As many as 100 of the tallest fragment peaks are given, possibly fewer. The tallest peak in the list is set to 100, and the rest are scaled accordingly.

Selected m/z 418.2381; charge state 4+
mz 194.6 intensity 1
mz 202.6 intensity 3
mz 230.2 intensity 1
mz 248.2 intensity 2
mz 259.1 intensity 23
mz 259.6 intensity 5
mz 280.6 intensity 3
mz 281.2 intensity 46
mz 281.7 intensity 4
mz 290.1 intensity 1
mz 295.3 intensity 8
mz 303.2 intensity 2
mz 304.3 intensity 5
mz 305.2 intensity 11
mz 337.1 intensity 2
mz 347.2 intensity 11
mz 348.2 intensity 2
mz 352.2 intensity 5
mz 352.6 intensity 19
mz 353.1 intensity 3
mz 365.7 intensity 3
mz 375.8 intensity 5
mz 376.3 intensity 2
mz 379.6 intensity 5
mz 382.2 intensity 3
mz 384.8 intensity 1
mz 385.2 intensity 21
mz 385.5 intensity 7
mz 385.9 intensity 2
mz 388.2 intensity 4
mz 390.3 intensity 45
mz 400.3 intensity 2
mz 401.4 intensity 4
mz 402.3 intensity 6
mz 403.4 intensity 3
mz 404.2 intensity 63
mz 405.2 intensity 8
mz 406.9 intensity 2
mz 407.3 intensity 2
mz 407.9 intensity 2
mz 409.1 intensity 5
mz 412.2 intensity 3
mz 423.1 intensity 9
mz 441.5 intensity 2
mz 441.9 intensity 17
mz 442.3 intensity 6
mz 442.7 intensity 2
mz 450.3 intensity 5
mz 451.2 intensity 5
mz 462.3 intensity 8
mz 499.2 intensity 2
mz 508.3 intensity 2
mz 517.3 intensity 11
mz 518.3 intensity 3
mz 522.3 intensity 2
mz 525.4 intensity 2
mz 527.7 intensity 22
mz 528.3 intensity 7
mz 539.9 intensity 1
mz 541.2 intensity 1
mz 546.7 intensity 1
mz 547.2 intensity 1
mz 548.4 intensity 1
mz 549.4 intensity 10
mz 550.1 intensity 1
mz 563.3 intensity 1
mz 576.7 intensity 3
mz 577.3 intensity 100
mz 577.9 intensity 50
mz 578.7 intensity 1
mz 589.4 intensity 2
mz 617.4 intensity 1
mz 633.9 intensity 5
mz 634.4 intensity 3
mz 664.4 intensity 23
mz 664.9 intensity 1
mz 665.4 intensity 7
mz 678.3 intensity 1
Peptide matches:
1. (tmtpro)-NHGTAVIGVIGGDR | confident, 99%
Calculated mass: 1668.9232 Da
Precursor error: +0.1 ppm
Share of listed intensity explained: 36%
Bond coverage: 4 of 13
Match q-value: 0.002
Protein match: Putative serine protease (KY5_1493, A0A291Q463)
Location: 230-243
Protein's organism: Streptomyces formicae
Order not fixed by the main ion series: N1-G8, G12-R14
Peak annotations: 347.2: y3, 404.2: y4, 517.3: y5, 259.1: y5^2, 527.7: b8^2, 577.3: b9^2, 405.2: y4 iso1, 518.3: y5 iso1

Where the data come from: The origin of the sample is Streptomyces formicae. Sample details: material: whole-cell biomass; medium: SFM agar; time: 5 days growth. The peptides result from digestion with trypsin. Instrument: Orbitrap Eclipse; fragmentation: CID. Fragment m/z values are accurate only to about 0.5.